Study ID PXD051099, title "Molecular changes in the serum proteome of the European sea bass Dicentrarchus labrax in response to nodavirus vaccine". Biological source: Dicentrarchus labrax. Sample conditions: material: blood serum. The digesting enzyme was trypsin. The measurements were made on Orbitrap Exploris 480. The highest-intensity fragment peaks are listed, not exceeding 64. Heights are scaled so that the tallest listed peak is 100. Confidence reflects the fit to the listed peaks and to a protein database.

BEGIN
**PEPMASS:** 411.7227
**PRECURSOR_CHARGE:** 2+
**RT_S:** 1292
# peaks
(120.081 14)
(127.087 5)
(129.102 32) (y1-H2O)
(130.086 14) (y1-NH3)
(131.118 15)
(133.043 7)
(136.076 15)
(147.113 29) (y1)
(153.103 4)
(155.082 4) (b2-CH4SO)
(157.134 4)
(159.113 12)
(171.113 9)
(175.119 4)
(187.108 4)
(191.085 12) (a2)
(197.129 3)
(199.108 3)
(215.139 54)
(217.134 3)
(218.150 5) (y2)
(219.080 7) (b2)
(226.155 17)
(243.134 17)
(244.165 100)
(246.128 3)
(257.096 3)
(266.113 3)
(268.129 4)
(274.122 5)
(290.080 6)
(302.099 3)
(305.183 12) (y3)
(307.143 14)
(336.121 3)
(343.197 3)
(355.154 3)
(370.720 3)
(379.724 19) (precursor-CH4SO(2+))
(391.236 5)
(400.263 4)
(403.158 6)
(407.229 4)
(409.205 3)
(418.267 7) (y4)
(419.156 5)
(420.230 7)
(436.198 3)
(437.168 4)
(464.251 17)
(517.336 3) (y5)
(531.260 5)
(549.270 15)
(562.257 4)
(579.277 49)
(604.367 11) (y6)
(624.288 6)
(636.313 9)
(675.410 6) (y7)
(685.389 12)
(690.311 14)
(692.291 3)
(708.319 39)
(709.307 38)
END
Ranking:
1) M(ox)ASVLSAK, probability 90%
Formula: C34H63N9O12S | Calculated monoisotopic mass: 821.4317 Da | Share of listed intensity explained: 21% | Backbone bonds with an ion: 7 of 7 | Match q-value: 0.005 | Source protein: Vitellogenin domain-containing protein (pum2, A0A8C4GTF6) | Taxon: Dicentrarchus labrax | Measured neutral mass: 821.431 Da | Order not shown by the fragments: none